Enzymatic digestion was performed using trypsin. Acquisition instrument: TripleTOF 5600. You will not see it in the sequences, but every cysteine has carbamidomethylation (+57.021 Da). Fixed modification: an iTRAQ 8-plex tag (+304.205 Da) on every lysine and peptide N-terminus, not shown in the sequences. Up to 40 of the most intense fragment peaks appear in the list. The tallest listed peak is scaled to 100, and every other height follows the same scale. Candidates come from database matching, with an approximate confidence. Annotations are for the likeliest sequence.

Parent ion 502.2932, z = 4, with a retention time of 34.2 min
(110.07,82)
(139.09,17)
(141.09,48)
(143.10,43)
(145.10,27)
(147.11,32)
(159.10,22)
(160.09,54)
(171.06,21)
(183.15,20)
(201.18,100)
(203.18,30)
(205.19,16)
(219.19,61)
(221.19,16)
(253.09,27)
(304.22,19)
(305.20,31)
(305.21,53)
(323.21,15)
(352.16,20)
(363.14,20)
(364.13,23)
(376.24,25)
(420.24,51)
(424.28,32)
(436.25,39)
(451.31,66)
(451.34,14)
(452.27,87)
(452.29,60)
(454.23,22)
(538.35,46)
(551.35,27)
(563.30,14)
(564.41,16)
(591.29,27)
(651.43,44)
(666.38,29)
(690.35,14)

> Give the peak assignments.
- 451.31: y1+ +K
- 538.35: y2+ +S
- 651.43: y3+ +L
- 452.27: b1+ +F
- 551.35: b2+ +V
- 666.38: b3+ +D
- 424.28: a1+
- 352.16: internal-DHV
- 454.23: internal-DPIQ
- 690.35: internal-PIQDHV
- 110.07: imm(H)

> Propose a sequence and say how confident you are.
FVDPIQDHVLSK
Estimated confidence: very strong
Competing matches: -

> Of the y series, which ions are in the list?
y1, y2 and y3.